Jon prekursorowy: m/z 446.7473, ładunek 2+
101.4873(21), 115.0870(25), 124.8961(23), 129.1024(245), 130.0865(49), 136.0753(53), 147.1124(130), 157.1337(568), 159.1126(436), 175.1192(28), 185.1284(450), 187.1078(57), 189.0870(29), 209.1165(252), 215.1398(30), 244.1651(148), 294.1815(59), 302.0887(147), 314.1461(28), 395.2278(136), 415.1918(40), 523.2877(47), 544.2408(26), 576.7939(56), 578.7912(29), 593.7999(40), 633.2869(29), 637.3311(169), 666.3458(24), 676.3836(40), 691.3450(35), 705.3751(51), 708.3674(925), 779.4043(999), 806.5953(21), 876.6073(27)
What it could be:
#1 IAANQTFK	99%
Modified residues: none; Theoretical neutral mass: 891.4814 Da; Mass error: -1.5 ppm; Explained intensity: 71%; Backbone bonds with an ion: 7 of 7; From protein: serine-type D-Ala-D-Ala carboxypeptidase (BSQ49_10235, A0A3Q8CZ66); Taxon: Liquorilactobacillus hordei; Residues whose order the peaks leave open: none
Interpreted peaks:
  147.11 y(1)
  294.18 y(2)
  395.23 y(3)
  523.29 y(4)
  637.33 y(5)
  708.37 y(6)
  779.40 y(7)
  185.13 b(2)
  129.10 y(1)-H2O
  130.09 y(1)-NH3
  691.35 y(6)-NH3
  157.13 a(2)
  314.15 ANQ internal
  415.19 ANQT internal

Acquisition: Cultures TCA-precipitated, acetone washed, urea lysis with glass-bead disruption, DTT reduction, chloroacetamide alkylation, trypsin digestion, C18 desalting; nanoLC C18 120 min gradient on Q Exactive HF, data-dependent HCD, label-free. Experimental condition: organism: Liquorilactobacillus hordei; strain: TMW 1.1822; material: whole culture cells; treatment: none (single culture); time: 10 hour; medium: water kefir medium. Protease: trypsin. Note that the data were acquired on Q Exactive HF with HCD fragmentation.